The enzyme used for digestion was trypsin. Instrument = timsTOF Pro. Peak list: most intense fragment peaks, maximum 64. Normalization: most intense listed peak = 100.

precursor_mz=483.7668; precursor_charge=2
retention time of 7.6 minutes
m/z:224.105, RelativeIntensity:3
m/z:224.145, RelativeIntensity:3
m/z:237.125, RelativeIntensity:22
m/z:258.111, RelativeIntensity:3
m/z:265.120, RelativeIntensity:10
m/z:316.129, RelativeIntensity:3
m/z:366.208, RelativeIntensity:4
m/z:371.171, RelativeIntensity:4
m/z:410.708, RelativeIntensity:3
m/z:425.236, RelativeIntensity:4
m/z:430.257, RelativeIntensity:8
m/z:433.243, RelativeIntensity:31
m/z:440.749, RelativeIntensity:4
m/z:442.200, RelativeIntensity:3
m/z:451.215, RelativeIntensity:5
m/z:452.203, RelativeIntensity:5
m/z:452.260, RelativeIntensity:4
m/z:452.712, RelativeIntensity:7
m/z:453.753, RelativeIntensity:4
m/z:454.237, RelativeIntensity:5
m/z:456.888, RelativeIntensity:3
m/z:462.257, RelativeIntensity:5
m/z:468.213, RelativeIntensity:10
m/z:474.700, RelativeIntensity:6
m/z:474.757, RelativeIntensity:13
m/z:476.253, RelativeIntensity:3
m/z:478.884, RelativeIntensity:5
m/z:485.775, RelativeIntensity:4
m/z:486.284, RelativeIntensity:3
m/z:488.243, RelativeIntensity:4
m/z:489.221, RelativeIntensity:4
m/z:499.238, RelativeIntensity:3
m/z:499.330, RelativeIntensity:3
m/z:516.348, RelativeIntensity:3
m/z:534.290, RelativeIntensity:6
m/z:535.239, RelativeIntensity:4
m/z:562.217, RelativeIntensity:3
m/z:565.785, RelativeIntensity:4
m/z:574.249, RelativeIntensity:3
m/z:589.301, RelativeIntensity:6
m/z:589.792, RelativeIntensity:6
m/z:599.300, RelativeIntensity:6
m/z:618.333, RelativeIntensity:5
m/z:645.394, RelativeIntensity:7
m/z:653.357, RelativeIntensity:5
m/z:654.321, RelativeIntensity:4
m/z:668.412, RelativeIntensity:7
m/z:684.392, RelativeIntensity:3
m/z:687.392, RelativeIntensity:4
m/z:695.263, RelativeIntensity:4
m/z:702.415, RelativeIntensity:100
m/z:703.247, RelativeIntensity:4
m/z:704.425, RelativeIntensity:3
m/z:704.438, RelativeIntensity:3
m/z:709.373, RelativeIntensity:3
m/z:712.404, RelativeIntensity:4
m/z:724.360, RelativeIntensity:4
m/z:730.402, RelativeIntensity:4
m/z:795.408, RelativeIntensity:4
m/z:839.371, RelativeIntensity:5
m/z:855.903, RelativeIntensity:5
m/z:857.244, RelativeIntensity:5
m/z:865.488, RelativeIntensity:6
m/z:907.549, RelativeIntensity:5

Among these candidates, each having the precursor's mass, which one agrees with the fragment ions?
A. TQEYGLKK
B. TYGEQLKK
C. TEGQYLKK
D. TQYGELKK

B, i.e. TYGEQLKK. Compare the matched b and y ions: 3 for A, 7 for B, 3 for C and 3 for D.

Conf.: high, 95%
Fragment matches: y4+ = 516.35; y5+ = 645.39; y6+ = 702.42; y7+ = 865.49; y7++ = 433.24; b2+ = 265.12; b7++ = 410.71; y4-NH3+ = 499.33; y6-H2O+ = 684.39; b5-NH3+ = 562.22; a2+ = 237.13; prec-H2O++ = 474.76; int(EQ) = 258.11